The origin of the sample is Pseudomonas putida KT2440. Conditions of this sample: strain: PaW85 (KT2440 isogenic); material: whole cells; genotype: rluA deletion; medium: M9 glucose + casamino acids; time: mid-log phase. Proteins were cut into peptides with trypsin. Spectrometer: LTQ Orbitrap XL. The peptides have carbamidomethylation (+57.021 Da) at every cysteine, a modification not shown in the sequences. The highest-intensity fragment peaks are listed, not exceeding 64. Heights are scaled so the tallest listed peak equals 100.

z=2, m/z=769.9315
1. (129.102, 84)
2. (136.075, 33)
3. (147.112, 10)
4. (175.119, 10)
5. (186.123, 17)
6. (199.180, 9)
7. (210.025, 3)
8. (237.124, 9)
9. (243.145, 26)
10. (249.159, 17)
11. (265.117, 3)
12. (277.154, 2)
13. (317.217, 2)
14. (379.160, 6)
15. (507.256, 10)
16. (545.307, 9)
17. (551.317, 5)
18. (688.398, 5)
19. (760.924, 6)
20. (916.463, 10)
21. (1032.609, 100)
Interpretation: YTGGKPASILSFGIK - 99%
PTMs: none; Theoretical neutral mass: 1537.8504 Da; Precursor mass error: -1.3 ppm; Bonds covered: 7 of 14; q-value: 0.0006; Protein's organism: Pseudomonas putida; Order not shown by the fragments: P6-L10, S11-F12, G13-I14
Explained peaks:
* 129.102 = y1-H2O
* 136.075 = Imm-Y
* 147.112 = y1
* 186.123 = internal GK
* 237.124 = a2
* 243.145 = internal GGK
* 265.117 = b2
* 317.217 = y3
* 379.160 = b4
* 507.256 = b5
* 551.317 = y5
* 688.398 = y14++
* 760.924 = prec-H2O++
* 1032.609 = y10